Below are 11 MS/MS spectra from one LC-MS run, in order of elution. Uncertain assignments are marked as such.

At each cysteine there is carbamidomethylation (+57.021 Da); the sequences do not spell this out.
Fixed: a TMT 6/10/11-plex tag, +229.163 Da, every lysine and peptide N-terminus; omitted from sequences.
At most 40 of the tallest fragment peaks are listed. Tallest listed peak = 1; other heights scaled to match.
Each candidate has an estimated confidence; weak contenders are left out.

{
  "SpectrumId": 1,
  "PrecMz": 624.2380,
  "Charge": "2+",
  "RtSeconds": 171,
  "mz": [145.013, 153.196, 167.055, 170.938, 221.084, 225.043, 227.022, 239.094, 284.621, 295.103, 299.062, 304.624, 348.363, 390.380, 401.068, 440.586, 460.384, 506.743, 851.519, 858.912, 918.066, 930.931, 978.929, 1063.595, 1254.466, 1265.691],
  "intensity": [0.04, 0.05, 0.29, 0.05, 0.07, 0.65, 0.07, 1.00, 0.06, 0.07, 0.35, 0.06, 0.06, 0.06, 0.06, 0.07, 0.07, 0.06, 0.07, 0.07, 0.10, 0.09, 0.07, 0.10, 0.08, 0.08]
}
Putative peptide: no reliable match
Precursor neutral mass: 1246.461 Da

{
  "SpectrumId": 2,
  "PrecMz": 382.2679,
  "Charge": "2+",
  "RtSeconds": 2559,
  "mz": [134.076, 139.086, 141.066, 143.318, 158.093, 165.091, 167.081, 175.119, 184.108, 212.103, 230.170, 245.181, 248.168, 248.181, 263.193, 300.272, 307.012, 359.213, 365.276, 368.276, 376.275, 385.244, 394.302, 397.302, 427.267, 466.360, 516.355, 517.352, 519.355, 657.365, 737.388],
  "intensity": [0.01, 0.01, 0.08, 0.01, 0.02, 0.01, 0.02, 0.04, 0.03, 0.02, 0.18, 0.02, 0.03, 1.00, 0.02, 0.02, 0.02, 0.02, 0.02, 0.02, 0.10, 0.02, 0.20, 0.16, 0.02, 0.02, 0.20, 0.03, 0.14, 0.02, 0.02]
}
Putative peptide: no reliable match
Precursor neutral mass: 762.521 Da

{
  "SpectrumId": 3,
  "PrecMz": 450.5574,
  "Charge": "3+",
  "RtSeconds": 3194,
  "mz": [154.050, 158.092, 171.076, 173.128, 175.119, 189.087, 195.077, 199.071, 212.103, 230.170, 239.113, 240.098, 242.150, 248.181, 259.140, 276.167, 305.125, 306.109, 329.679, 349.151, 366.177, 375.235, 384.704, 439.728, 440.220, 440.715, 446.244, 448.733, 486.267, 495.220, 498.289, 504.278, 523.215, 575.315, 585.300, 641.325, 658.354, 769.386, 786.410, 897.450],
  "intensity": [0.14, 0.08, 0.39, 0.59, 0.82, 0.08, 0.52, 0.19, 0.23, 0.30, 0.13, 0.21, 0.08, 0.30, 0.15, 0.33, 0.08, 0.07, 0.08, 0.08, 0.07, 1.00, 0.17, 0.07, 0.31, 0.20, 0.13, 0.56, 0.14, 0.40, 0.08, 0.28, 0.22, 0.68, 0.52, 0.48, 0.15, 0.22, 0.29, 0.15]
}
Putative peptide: no peptide assigned
Precursor neutral mass: 1348.650 Da

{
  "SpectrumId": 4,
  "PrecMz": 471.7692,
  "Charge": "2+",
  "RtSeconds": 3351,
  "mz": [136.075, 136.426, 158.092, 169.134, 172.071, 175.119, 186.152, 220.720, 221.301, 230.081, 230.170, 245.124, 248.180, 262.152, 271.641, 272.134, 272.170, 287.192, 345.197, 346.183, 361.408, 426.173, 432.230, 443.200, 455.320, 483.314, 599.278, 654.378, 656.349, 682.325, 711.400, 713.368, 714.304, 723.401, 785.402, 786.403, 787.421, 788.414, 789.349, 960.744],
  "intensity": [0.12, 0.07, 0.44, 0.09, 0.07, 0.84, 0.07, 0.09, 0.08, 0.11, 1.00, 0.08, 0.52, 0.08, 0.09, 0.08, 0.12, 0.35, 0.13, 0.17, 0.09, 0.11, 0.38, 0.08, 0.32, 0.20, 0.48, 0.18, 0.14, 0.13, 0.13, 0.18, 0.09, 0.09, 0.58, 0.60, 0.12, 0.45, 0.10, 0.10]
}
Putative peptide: GPVNGGGR
Confidence: very likely, 85%
Chemical formula: C36[13C]4H68N13[15N]O12
Bonds covered: 6 of 7
Precursor neutral mass: 941.524 Da
Ion assignments: 230.170 cleaved tag | 175.119 y(1) | 158.092 y(1)-NH3 | 287.192 b(1) | 455.320 a(3) | 483.314 b(3) | 654.378 b(5) | 346.183 y(4) | 656.349 y(7) | 711.400 b(6) | 271.641 y(6)-NH3++ | 443.200 y(5)-NH3 | 272.134 y(3)-NH3 | 172.071 internal-GGG

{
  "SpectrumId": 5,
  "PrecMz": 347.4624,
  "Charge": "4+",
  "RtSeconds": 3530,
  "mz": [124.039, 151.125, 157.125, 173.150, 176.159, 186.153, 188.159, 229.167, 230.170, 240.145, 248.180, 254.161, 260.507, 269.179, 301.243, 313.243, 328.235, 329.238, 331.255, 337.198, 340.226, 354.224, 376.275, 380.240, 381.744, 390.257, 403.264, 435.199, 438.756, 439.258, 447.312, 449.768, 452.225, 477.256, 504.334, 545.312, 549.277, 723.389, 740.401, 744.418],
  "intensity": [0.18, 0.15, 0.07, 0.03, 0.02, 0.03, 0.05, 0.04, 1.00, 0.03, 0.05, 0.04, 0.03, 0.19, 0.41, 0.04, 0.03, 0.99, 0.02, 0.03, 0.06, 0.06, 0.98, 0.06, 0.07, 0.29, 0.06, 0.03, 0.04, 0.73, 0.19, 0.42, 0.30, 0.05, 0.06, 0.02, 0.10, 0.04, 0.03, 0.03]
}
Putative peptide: unassigned
Precursor neutral mass: 1385.820 Da

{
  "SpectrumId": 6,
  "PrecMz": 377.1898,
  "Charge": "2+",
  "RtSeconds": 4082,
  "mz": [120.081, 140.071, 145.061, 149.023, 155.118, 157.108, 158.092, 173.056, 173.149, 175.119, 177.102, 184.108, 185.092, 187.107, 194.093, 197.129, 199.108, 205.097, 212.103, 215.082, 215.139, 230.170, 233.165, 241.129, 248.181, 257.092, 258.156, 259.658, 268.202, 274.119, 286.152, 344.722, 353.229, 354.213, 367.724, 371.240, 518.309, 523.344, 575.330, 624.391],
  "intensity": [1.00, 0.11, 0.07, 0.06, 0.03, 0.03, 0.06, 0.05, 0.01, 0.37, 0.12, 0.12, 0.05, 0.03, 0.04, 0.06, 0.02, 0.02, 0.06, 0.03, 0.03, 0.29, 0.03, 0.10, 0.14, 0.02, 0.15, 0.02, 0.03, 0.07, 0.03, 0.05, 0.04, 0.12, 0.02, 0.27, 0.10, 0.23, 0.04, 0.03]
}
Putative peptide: no peptide assigned
Precursor neutral mass: 752.365 Da

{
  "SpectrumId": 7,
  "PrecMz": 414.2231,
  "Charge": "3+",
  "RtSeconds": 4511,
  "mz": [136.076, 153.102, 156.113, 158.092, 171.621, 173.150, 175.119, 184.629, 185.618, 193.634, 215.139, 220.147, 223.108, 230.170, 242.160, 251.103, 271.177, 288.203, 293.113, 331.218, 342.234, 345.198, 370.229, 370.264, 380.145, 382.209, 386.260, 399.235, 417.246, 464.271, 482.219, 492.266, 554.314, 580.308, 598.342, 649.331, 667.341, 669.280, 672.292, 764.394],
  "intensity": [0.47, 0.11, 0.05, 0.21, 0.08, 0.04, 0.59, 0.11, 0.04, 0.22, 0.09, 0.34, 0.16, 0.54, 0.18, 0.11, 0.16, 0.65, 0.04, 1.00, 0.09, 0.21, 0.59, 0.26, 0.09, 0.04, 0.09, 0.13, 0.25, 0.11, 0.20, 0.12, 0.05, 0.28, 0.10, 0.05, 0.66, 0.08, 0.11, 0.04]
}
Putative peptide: no confident match
Precursor neutral mass: 1239.647 Da

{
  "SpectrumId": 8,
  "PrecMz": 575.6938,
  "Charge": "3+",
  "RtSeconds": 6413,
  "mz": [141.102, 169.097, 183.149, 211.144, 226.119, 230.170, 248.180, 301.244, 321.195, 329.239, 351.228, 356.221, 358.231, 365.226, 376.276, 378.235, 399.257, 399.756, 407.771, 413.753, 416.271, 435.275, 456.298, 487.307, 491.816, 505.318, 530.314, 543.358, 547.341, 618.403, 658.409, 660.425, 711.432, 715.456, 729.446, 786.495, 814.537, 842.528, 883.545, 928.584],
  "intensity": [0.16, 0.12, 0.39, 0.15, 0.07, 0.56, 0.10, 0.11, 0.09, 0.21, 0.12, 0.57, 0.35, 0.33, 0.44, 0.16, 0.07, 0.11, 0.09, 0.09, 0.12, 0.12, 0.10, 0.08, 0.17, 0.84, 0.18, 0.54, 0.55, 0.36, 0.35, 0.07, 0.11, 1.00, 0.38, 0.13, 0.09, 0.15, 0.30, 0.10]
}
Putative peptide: VVVVTDPALEPK
Confidence: long shot, 25%
Could also be: VAAYDKLEK with an M+1 precursor [long shot, 10%]
Precursor neutral mass: 1724.060 Da
Ion assignments for the first candidate: 715.456 y(4) | 230.170 cleaved tag | 376.276 y(1) | 358.231 y(4)++ | 883.545 y(6) | 329.239 b(1) | 786.495 y(5) | 301.244 a(1) | 456.298 y(2)-NH3

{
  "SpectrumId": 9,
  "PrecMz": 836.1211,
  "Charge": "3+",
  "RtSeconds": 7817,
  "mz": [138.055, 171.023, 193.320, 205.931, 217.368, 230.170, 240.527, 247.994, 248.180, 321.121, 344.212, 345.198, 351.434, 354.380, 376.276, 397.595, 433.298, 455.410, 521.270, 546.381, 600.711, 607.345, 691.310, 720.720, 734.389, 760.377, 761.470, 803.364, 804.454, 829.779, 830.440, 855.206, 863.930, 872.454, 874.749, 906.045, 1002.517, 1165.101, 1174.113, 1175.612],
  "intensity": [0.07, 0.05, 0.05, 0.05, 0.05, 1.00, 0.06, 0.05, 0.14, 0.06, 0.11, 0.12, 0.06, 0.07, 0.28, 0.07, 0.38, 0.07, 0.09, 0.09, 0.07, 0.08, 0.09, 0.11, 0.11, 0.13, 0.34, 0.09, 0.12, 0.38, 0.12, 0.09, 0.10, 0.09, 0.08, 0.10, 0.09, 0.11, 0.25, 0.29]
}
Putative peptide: no confident match
Precursor neutral mass: 2505.341 Da

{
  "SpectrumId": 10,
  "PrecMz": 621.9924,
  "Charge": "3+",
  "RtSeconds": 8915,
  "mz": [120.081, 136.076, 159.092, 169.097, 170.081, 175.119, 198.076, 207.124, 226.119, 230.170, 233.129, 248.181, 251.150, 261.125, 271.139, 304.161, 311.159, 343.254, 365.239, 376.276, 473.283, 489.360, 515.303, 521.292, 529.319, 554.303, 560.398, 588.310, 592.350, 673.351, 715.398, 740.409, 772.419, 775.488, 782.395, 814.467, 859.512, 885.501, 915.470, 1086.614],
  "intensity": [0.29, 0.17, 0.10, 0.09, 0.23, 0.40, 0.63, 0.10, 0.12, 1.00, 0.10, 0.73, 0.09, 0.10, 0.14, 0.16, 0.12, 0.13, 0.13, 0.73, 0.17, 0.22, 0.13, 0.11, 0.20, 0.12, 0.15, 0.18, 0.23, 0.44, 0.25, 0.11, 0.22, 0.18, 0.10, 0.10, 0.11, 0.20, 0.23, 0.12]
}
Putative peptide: WQEVIPYTPAM[Oxidation]QR
Confidence: toss-up, 50%
Precursor neutral mass: 1862.955 Da
Ion assignments: 230.170 cleaved tag | 673.351 b(3) | 175.119 y(1) | 915.470 y(8)-CH4SO | 772.419 b(4) | 885.501 b(5) | 136.076 imm(Y) | 554.303 y(5)-CH4SO | 159.092 imm(W) | 261.125 y(4)++

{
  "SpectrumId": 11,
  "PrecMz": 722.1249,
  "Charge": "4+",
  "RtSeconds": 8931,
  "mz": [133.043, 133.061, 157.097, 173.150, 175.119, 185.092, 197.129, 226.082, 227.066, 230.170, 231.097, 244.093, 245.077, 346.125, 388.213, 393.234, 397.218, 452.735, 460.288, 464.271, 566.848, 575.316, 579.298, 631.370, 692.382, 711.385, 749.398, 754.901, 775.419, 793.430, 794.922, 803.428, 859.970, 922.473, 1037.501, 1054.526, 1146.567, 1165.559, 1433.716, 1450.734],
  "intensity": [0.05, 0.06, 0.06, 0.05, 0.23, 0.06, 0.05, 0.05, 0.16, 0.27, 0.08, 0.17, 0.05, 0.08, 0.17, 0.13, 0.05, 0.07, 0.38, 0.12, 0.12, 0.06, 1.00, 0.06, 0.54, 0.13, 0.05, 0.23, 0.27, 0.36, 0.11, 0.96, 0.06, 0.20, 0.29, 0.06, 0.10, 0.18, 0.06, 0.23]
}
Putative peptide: not identified
Precursor neutral mass: 2884.470 Da

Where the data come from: Material from Homo sapiens was analysed. Experimental condition: material: lung tissue; clinical group: never-smoker lung adenocarcinoma without EGFR or ALK alteration; extract: tryptic peptides, high-pH reversed-phase fraction, global proteome; fraction: 6. The digestion used trypsin. The fragmentation method was HCD, and the measurements were made on Q Exactive.